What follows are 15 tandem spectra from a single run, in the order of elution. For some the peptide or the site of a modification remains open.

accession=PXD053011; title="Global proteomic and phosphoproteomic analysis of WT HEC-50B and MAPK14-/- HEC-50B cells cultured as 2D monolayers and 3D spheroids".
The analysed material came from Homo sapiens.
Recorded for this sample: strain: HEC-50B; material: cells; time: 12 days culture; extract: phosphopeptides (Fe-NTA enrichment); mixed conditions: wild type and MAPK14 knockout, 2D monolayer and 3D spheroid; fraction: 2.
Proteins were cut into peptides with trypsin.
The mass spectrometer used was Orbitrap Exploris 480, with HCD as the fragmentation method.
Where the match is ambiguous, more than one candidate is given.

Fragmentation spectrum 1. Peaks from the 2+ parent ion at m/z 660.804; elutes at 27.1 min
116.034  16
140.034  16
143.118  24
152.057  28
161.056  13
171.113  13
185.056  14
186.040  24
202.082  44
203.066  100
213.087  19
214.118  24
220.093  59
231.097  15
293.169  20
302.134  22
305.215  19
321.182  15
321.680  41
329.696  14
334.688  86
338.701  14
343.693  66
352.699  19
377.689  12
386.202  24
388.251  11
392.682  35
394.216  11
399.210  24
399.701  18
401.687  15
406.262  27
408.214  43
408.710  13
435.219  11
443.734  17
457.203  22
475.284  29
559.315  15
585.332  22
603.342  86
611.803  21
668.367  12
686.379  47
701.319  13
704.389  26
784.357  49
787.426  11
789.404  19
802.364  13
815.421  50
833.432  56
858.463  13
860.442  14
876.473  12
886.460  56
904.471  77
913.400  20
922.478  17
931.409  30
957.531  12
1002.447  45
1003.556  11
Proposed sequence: [+304.2071]-TS[+79.9663]QTEAVNS, 99%
Modifications: a TMTpro tag on the N-terminus and phosphorylation on S2 | Elemental formula: C44[13C]7H87N12[15N]2O24P | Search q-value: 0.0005
Peaks accounted for: 220.093 -> y2, 406.262 -> b1, 701.319 -> b3, 802.364 -> b4, 931.409 -> b5, 1002.447 -> b6, 202.082 -> y2-H2O, 203.066 -> y2-NH3, 302.134 -> y3-NH3, 475.284 -> b2-H3PO4, 603.342 -> b3-H3PO4, 704.389 -> b4-H3PO4, 784.357 -> b4-H2O, 833.432 -> b5-H3PO4, 913.400 -> b5-H2O, 904.471 -> b6-H3PO4, 143.118 -> int. AV-CO, 171.113 -> int. AV, 213.087 -> int. TE-H2O, 214.118 -> int. VN, 231.097 -> int. TE, 305.215 -> intact tag

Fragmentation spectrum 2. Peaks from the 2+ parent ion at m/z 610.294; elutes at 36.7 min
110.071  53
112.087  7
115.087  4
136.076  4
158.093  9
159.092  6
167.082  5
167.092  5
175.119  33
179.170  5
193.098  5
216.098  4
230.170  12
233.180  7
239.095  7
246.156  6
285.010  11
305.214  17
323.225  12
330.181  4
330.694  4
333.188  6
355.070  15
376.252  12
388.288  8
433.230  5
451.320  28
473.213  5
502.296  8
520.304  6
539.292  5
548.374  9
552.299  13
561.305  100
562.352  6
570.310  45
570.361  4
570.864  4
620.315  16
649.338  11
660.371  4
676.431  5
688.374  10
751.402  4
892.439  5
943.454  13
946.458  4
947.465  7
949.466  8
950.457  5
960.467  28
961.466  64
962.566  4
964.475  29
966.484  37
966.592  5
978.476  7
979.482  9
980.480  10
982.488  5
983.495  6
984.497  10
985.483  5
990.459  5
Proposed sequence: [+304.2071]-AGS[+79.9663]WTSAR, 95%
Modifications: a TMTpro tag on the N-terminus and phosphorylation on S3 | Elemental formula: C43[13C]7H80N13[15N]2O18P | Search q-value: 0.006
Peaks accounted for: 175.119 -> y1, 246.156 -> y2, 333.188 -> y3, 620.315 -> y5, 376.252 -> b1, 158.093 -> y1-NH3, 502.296 -> b3-H3PO4, 688.374 -> b4-H3PO4, 561.305 -> prec-H3PO4²⁺, 112.087 -> immonium R-NH3, 159.092 -> immonium W, 305.214 -> intact tag

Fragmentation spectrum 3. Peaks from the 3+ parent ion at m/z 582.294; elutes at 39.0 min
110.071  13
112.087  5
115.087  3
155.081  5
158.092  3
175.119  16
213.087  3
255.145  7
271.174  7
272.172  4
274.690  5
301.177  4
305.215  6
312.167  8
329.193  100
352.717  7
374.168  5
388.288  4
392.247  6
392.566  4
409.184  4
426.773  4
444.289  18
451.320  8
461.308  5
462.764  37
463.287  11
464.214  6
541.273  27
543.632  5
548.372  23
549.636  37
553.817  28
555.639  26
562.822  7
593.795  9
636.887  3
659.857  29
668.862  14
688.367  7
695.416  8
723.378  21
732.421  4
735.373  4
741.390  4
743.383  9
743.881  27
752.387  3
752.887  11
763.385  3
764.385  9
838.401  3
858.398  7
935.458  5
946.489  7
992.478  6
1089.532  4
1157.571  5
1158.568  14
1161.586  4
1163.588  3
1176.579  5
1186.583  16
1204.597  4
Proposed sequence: [+304.2071]-RPPGPDLS[+79.9663]PDGPR, 99%
Modifications: a TMTpro tag on the N-terminus and phosphorylation on S8 | Elemental formula: C66[13C]7H119N20[15N]2O25P | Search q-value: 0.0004
Peaks accounted for: 175.119 -> y1, 272.172 -> y2, 329.193 -> y3, 541.273 -> y5, 462.764 -> b6²⁺, 1204.597 -> b8, 158.092 -> y1-NH3, 255.145 -> y2-NH3, 312.167 -> y3-NH3, 723.378 -> y7-H3PO4, 838.401 -> y8-H3PO4, 935.458 -> y9-H3PO4, 992.478 -> y10-H3PO4, 1089.532 -> y11-H3PO4, 271.174 -> b2-NH3²⁺, 695.416 -> b4-NH3, 1186.583 -> b8-H2O, 553.817 -> b8-H3PO4²⁺, 593.795 -> b8-H2O²⁺, 659.857 -> b10-H3PO4²⁺, 688.367 -> b11-H3PO4²⁺, 549.636 -> prec-H3PO4³⁺, 155.081 -> int. PG, 213.087 -> int. PD, 464.214 -> int. PPGPD, 112.087 -> immonium R-NH3, 305.215 -> intact tag

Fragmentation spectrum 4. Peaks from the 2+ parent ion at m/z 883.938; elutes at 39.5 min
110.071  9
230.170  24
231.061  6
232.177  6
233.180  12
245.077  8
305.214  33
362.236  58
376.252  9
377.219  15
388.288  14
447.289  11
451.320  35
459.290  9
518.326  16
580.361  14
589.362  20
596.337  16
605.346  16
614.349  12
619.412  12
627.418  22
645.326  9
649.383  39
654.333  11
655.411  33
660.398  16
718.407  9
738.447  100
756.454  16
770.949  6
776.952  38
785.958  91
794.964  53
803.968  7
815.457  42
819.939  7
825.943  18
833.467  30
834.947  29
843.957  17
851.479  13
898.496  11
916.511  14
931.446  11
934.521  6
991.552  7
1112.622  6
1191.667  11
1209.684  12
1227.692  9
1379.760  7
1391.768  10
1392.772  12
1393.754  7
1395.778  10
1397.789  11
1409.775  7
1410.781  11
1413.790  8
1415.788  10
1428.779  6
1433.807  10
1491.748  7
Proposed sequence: [+304.2071]-GPPVT[+79.9663]PSS[+79.9663]EK[+304.2071], 90%; [+304.2071]-GPPVT[+79.9663]PS[+79.9663]SEK[+304.2071], 5%
Positional isomers that this scan does not fully resolve.
Modifications: a TMTpro tag on the N-terminus, phosphorylation on T5, phosphorylation on S8 and a TMTpro tag on K10 | Elemental formula: C59[13C]14H123N13[15N]4O28P2
Peaks accounted for for the first candidate: 451.320 -> y1, 580.361 -> y2, 931.446 -> y5, 362.236 -> b1, 459.290 -> b2, 655.411 -> b4, 649.383 -> y3-H3PO4, 833.467 -> y5-H3PO4, 654.333 -> y9-H3PO4²⁺, 738.447 -> b5-H3PO4, 627.418 -> a4, 834.947 -> prec-H3PO4²⁺, 305.214 -> intact tag

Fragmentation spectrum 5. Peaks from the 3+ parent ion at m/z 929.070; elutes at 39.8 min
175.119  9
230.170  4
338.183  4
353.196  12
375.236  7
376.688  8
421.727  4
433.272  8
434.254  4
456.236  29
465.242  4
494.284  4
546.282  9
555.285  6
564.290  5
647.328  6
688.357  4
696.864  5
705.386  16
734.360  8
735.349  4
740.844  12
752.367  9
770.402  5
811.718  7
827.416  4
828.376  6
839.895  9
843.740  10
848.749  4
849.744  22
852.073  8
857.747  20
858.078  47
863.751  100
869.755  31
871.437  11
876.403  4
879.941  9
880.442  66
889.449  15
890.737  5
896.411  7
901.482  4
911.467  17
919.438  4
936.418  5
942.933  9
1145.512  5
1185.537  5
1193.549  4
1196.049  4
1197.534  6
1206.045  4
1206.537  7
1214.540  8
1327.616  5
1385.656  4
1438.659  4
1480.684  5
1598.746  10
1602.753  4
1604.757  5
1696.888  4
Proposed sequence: [+304.2071]-ERDHS[+79.9663]PTPSVFNS[+79.9663]DEERYR, 95%
Modifications: a TMTpro tag on the N-terminus, phosphorylation on S5 and phosphorylation on S13 | Elemental formula: C105[13C]7H172N32[15N]2O45P2
Peaks accounted for: 175.119 -> y1, 338.183 -> y2, 494.284 -> y3, 752.367 -> y5, 376.688 -> y5²⁺, 434.254 -> b1, 705.386 -> b3, 353.196 -> b3²⁺, 421.727 -> b4²⁺, 876.403 -> b12²⁺, 734.360 -> y5-H2O, 735.349 -> y5-NH3, 936.418 -> y7-H3PO4, 1197.534 -> y9-H3PO4, 1480.684 -> y12-H3PO4, 740.844 -> y12-H3PO4²⁺, 839.895 -> y14-H3PO4²⁺, 688.357 -> b3-NH3, 911.467 -> b5-H3PO4, 456.236 -> b5-H3PO4²⁺, 555.285 -> b7-H3PO4²⁺, 647.328 -> b9-H3PO4²⁺, 696.864 -> b10-H3PO4²⁺, 770.402 -> b11-H3PO4²⁺, 827.416 -> b12-H3PO4²⁺, 896.411 -> prec-H3PO4³⁺

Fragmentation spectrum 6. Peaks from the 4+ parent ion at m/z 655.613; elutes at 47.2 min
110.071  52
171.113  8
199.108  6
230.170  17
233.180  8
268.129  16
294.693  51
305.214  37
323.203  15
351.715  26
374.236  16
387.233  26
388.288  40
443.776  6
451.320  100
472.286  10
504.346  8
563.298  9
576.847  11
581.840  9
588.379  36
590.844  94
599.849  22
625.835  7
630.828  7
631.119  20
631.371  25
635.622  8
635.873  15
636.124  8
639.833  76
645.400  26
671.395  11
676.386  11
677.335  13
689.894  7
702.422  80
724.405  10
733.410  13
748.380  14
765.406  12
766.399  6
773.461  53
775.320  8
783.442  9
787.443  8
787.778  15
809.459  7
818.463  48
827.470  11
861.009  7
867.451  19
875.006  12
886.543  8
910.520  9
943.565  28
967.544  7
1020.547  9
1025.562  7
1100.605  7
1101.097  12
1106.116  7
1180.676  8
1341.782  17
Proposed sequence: [+304.2071]-S[+79.9663]SSEAK[+304.2071]PTSLGLAGGHK[+304.2071], 90%
Modifications: a TMTpro tag on the N-terminus, phosphorylation on S1, a TMTpro tag on K6 and a TMTpro tag on K17 | Elemental formula: C92[13C]21H191N24[15N]6O37P | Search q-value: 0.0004
Peaks accounted for: 451.320 -> y1, 588.379 -> y2, 294.693 -> y2²⁺, 645.400 -> y3, 323.203 -> y3²⁺, 702.422 -> y4, 351.715 -> y4²⁺, 773.461 -> y5, 387.233 -> y5²⁺, 886.543 -> y6, 443.776 -> y6²⁺, 943.565 -> y7, 472.286 -> y7²⁺, 1341.782 -> y11, 671.395 -> y11²⁺, 775.320 -> b4, 639.833 -> b6²⁺, 867.451 -> b11²⁺, 748.380 -> b5-H3PO4, 1180.676 -> b6-H3PO4, 590.844 -> b6-H3PO4²⁺, 630.828 -> b6-H2O²⁺, 689.894 -> b8-H3PO4²⁺, 733.410 -> b9-H3PO4²⁺, 818.463 -> b11-H3PO4²⁺, 875.006 -> b12-H3PO4²⁺, 910.520 -> b13-H3PO4²⁺, 967.544 -> b15-H3PO4²⁺, 631.119 -> prec-H3PO4⁴⁺, 171.113 -> int. LG, 199.108 -> int. PT, 504.346 -> int. AK[+304.2071], 110.071 -> immonium H, 305.214 -> intact tag, 631.371 -> prec-H3PO4⁴⁺ 13C

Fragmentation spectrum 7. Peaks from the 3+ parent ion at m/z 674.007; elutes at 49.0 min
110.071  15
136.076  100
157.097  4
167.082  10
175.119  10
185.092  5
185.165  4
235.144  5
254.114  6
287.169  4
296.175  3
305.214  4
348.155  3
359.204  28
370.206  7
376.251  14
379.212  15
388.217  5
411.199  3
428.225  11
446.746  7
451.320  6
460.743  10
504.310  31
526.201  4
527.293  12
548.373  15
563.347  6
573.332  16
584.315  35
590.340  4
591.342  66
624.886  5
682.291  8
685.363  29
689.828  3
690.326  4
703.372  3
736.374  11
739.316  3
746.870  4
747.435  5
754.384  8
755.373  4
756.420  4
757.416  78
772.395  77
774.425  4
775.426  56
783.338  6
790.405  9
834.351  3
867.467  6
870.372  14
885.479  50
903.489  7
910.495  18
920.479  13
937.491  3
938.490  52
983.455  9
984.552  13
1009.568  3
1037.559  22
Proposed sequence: [+304.2071]-AQSPSYVISTGVS[+79.9663]PSR, 98%
Modifications: a TMTpro tag on the N-terminus and phosphorylation on S13 | Elemental formula: C78[13C]7H140N21[15N]2O31P | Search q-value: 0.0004
Peaks accounted for: 175.119 -> y1, 359.204 -> y3, 526.201 -> y4, 682.291 -> y6, 783.338 -> y7, 870.372 -> y8, 983.455 -> y9, 376.251 -> b1, 504.310 -> b2, 591.342 -> b3, 775.426 -> b5, 938.490 -> b6, 1037.559 -> b7, 428.225 -> y4-H3PO4, 527.293 -> y5-H3PO4, 584.315 -> y6-H3PO4, 685.363 -> y7-H3PO4, 772.395 -> y8-H3PO4, 885.479 -> y9-H3PO4, 984.552 -> y10-H3PO4, 573.332 -> b3-H2O, 757.416 -> b5-H2O, 920.479 -> b6-H2O, 563.347 -> a3, 747.435 -> a5, 910.495 -> a6, 1009.568 -> a7, 157.097 -> int. GV, 167.082 -> int. SP-H2O, 185.092 -> int. SP, 348.155 -> int. PSY, 136.076 -> immonium Y, 305.214 -> intact tag

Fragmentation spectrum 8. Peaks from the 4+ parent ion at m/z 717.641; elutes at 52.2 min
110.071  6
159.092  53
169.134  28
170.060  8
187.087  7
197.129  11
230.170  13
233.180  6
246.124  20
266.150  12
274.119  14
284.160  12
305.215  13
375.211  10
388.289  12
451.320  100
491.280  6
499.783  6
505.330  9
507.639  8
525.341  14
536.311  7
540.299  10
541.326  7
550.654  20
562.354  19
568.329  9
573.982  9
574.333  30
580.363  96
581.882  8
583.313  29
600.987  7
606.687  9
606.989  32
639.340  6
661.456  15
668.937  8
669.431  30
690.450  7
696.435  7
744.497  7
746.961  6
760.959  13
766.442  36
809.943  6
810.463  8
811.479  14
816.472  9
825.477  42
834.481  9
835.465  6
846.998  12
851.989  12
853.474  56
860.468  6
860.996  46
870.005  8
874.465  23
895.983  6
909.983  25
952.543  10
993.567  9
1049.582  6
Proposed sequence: [+304.2071]-RK[+304.2071]SS[+79.9663]LTQEEAPVSWEK[+304.2071], 65%; [+304.2071]-RK[+304.2071]S[+79.9663]SLTQEEAPVSWEK[+304.2071], 30%
Positional isomers that this scan does not fully resolve.
Peaks accounted for for the first candidate: 451.320 -> y1, 580.363 -> y2, 766.442 -> y3, 853.474 -> y4, 952.543 -> y5, 574.333 -> b4²⁺, 809.943 -> b8²⁺, 540.299 -> b8³⁺, 874.465 -> b9²⁺, 583.313 -> b9³⁺, 909.983 -> b10²⁺, 606.989 -> b10³⁺, 639.340 -> b11³⁺, 562.354 -> y2-H2O, 375.211 -> y3-NH3²⁺, 835.465 -> y4-H2O, 525.341 -> b4-H3PO4²⁺, 581.882 -> b5-H3PO4²⁺, 696.435 -> b7-H3PO4²⁺, 760.959 -> b8-H3PO4²⁺, 825.477 -> b9-H3PO4²⁺, 860.996 -> b10-H3PO4²⁺, 169.134 -> int. PV-CO, 197.129 -> int. PV, 246.124 -> int. SW-CO, 266.150 -> int. PVS-H2O, 274.119 -> int. SW, 284.160 -> int. PVS, 159.092 -> immonium W, 305.215 -> intact tag

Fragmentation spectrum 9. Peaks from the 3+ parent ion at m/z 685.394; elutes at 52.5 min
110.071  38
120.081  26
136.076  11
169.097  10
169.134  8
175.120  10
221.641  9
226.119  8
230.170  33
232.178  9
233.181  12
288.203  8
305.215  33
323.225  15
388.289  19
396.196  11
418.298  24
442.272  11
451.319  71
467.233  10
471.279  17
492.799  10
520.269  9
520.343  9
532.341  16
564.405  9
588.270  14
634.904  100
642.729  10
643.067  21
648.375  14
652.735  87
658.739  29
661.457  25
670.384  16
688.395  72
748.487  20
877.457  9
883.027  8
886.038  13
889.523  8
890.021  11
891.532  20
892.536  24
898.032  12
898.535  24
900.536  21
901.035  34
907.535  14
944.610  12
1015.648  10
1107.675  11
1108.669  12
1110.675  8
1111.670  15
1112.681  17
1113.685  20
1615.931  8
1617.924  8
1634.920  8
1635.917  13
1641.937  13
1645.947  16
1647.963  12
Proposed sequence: [+304.2071]-LNSS[+79.9663]PRAPVSPLK[+304.2071], 98%
Modifications: a TMTpro tag on the N-terminus, phosphorylation on S4 and a TMTpro tag on K13 | Elemental formula: C76[13C]14H155N20[15N]4O27P
Peaks accounted for: 451.319 -> y1, 564.405 -> y2, 661.457 -> y3, 748.487 -> y4, 944.610 -> y6, 1015.648 -> y7, 634.904 -> y9²⁺, 418.298 -> b1, 532.341 -> b2, 520.269 -> b6²⁺, 688.395 -> b4-H3PO4, 471.279 -> b6-H3PO4²⁺, 648.375 -> b10-H3PO4²⁺, 652.735 -> prec-H3PO4³⁺, 305.215 -> intact tag

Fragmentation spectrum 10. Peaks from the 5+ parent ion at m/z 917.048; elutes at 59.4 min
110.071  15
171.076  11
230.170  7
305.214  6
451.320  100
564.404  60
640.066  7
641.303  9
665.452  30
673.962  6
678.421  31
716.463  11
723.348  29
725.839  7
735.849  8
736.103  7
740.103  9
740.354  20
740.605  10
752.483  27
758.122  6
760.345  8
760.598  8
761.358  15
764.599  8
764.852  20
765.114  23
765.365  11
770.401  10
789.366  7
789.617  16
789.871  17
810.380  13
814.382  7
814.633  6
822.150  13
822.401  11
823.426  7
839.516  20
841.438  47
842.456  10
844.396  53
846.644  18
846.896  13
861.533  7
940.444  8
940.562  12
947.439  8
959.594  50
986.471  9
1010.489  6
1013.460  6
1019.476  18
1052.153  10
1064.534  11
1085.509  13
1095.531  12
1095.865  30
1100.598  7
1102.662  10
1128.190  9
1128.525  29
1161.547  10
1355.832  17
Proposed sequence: [+304.2071]-DSTDSPGSENRAPS[+79.9663]PHVVQENLHSEVVEVC[+57.0215]TSSTLK[+304.2071], 85%
Modifications: a TMTpro tag on the N-terminus, phosphorylation on S14, carbamidomethylation on C30 and a TMTpro tag on K36 | Elemental formula: C176[13C]14H309N50[15N]4O72PS
Peaks accounted for: 451.320 -> y1, 564.404 -> y2, 665.452 -> y3, 752.483 -> y4, 839.516 -> y5, 940.562 -> y6, 1100.598 -> y7, 723.348 -> b4, 810.380 -> b5, 725.839 -> b11²⁺, 761.358 -> b12²⁺, 673.962 -> b16³⁺, 1052.153 -> b26³⁺, 1128.190 -> b28³⁺, 844.396 -> b14-H3PO4²⁺, 641.303 -> int. PGSENR, 110.071 -> immonium H, 305.214 -> intact tag, 1128.525 -> b28³⁺ 13C

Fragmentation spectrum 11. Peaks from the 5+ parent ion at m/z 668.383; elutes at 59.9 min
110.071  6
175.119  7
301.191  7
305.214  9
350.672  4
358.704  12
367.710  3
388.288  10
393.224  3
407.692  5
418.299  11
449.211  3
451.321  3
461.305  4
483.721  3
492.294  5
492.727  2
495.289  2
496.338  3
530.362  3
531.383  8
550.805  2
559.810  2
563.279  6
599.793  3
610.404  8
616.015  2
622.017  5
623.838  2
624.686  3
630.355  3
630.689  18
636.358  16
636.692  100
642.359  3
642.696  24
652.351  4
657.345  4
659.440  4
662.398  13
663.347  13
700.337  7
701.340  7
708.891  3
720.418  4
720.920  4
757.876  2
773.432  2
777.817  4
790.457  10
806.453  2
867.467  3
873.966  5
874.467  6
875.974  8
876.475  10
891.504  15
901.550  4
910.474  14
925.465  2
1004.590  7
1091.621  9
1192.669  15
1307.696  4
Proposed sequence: [+304.2071]-LLQQK[+304.2071]LS[+79.9663]LDGNPK[+304.2071]PIHGTTER, 90%
Modifications: a TMTpro tag on the N-terminus, a TMTpro tag on K5, phosphorylation on S7 and a TMTpro tag on K13 | Elemental formula: C126[13C]21H249N34[15N]6O44P | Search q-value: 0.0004
Peaks accounted for: 175.119 -> y1, 563.279 -> y5, 700.337 -> y6, 350.672 -> y6²⁺, 910.474 -> y8, 720.418 -> y10²⁺, 418.299 -> b1, 531.383 -> b2, 659.440 -> b3, 610.404 -> b5²⁺, 110.071 -> immonium H, 305.214 -> intact tag, 720.920 -> y10²⁺ 13C

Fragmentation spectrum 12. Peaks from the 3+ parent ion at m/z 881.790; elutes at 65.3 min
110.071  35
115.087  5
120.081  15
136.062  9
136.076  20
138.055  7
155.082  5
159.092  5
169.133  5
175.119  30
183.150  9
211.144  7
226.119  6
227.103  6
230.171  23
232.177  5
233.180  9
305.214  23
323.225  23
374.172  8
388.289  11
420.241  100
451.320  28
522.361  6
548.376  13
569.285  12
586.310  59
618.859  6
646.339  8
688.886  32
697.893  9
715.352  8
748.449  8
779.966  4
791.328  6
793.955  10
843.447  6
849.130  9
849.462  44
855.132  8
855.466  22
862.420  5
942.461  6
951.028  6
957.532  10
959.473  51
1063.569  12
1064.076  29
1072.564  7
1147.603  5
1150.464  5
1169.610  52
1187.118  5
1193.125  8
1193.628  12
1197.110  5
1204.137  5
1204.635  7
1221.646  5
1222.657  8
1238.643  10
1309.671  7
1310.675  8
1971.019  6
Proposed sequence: [+304.2071]-DPEASK[+304.2071]AS[+79.9663]PLPFEPWQR, 99%
Modifications: a TMTpro tag on the N-terminus, a TMTpro tag on K6 and phosphorylation on S8 | Elemental formula: C105[13C]14H182N25[15N]4O36P | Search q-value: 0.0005
Peaks accounted for: 175.119 -> y1, 586.310 -> y4, 715.352 -> y5, 862.420 -> y6, 959.473 -> y7, 1072.564 -> y8, 1169.610 -> y9, 420.241 -> b1, 646.339 -> b3, 618.859 -> b6²⁺, 569.285 -> y4-NH3, 1238.643 -> y10-H3PO4, 1309.671 -> y11-H3PO4, 1063.569 -> y16-H3PO4²⁺, 688.886 -> b8-H3PO4²⁺, 793.955 -> b10-H3PO4²⁺, 849.130 -> prec-H3PO4³⁺, 183.150 -> int. PL-CO, 211.144 -> int. PL, 227.103 -> int. PE, 374.172 -> int. PFE, 120.081 -> immonium F, 159.092 -> immonium W, 305.214 -> intact tag, 1064.076 -> y16-H3PO4²⁺ 13C, 1310.675 -> y11-H3PO4 13C

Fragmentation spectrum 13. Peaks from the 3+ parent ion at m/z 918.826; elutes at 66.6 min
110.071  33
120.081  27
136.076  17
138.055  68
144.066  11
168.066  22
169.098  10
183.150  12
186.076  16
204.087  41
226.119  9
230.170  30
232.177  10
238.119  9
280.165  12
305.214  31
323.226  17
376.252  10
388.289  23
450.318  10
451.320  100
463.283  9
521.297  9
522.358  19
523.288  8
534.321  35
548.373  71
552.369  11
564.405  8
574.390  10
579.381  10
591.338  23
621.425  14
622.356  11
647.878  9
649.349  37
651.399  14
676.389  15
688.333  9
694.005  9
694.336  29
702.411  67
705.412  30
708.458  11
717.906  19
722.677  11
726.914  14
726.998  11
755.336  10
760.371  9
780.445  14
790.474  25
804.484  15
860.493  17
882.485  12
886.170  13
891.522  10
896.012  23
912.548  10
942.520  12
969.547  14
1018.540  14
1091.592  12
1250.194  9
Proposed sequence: [+304.2071]-K[+304.2071]VDDDLGTIES[+79.9663]LEEAK[+304.2071], 80%; [+304.2071]-K[+304.2071]VDDDLGT[+79.9663]IESLEEAK[+304.2071], 20%
Positional isomers that this scan does not fully resolve.
Peaks accounted for for the first candidate: 451.320 -> y1, 522.358 -> y2, 651.399 -> y3, 780.445 -> y4, 591.338 -> b5²⁺, 647.878 -> b6²⁺, 676.389 -> b7²⁺, 726.914 -> b8²⁺, 1091.592 -> y7-H3PO4, 717.906 -> b8-H2O²⁺, 882.485 -> b11-H3PO4²⁺, 886.170 -> prec-H3PO4³⁺, 305.214 -> intact tag

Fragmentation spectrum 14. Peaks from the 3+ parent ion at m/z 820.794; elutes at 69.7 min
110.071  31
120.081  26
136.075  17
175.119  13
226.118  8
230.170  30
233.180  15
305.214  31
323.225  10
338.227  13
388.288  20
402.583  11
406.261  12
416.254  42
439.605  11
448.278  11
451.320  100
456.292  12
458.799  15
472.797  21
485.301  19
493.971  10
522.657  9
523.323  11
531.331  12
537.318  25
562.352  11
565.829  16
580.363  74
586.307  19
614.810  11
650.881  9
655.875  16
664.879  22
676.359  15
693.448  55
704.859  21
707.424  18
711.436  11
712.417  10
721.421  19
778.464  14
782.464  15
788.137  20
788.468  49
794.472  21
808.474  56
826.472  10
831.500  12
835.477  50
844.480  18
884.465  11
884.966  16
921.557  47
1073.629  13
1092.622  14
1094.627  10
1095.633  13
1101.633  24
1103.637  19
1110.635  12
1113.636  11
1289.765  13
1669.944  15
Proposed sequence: [+304.2071]-TLRSS[+79.9663]LEGPTILDIEK[+304.2071], 85%; [+304.2071]-TLRS[+79.9663]SLEGPTILDIEK[+304.2071], 10%
Positional isomers that this scan does not fully resolve.
Modifications: a TMTpro tag on the N-terminus, phosphorylation on S5 and a TMTpro tag on K16 | Elemental formula: C93[13C]14H185N22[15N]4O36P
Peaks accounted for for the first candidate: 451.320 -> y1, 580.363 -> y2, 693.448 -> y3, 808.474 -> y4, 921.557 -> y5, 1289.765 -> y9, 406.261 -> b1, 338.227 -> b3²⁺, 586.307 -> b7²⁺, 884.465 -> b13²⁺, 562.352 -> y2-H2O, 844.480 -> y13-H3PO4²⁺, 831.500 -> b5-H3PO4, 416.254 -> b5-H3PO4²⁺, 472.797 -> b6-H3PO4²⁺, 1073.629 -> b7-H3PO4, 537.318 -> b7-H3PO4²⁺, 565.829 -> b8-H3PO4²⁺, 664.879 -> b10-H3PO4²⁺, 704.859 -> b10-H2O²⁺, 721.421 -> b11-H3PO4²⁺, 1669.944 -> b13-H3PO4, 835.477 -> b13-H3PO4²⁺, 788.137 -> prec-H3PO4³⁺, 305.214 -> intact tag, 788.468 -> prec-H3PO4³⁺ 13C, 884.966 -> b13²⁺ 13C

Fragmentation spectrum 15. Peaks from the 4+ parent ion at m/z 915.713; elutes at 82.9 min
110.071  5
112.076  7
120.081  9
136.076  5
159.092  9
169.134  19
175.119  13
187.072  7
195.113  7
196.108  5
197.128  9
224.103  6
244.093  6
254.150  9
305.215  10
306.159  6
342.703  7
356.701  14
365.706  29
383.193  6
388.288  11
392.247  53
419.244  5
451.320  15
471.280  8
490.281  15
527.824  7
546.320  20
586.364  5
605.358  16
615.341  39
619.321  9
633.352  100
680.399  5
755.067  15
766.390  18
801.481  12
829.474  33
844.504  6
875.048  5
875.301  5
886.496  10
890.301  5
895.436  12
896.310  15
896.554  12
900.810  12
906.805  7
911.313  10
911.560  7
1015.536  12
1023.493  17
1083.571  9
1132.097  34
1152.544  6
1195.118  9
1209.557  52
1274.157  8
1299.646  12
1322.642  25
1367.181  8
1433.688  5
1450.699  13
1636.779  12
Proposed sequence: [+304.2071]-SPGSPVGEGTGS[+79.9663]PPK[+304.2071]WQIGEQEFEALMR, 85%
Modifications: a TMTpro tag on the N-terminus, phosphorylation on S12 and a TMTpro tag on K15 | Elemental formula: C146[13C]14H250N37[15N]4O52PS | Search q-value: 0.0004
Peaks accounted for: 175.119 -> y1, 306.159 -> y2, 419.244 -> y3, 490.281 -> y4, 619.321 -> y5, 766.390 -> y6, 895.436 -> y7, 1023.493 -> y8, 1152.544 -> y9, 1209.557 -> y10, 1322.642 -> y11, 1450.699 -> y12, 1636.779 -> y13, 1083.571 -> y15²⁺, 1132.097 -> y16²⁺, 755.067 -> y16³⁺, 392.247 -> b1, 546.320 -> b3, 633.352 -> b4, 829.474 -> b6, 886.496 -> b7, 1015.536 -> b8, 1195.118 -> y18-H3PO4²⁺, 1274.157 -> y20-H3PO4²⁺, 1367.181 -> y22-H3PO4²⁺, 615.341 -> b4-H2O, 1299.646 -> b12-H3PO4, 605.358 -> a4, 801.481 -> a6, 169.134 -> int. PV-CO, 187.072 -> int. GE, 195.113 -> int. PP, 197.128 -> int. PV, 244.093 -> int. GEG, 254.150 -> int. PVG, 383.193 -> int. PVGE, 844.504 -> int. PK[+304.2071]WQ, 120.081 -> immonium F, 159.092 -> immonium W, 305.215 -> intact tag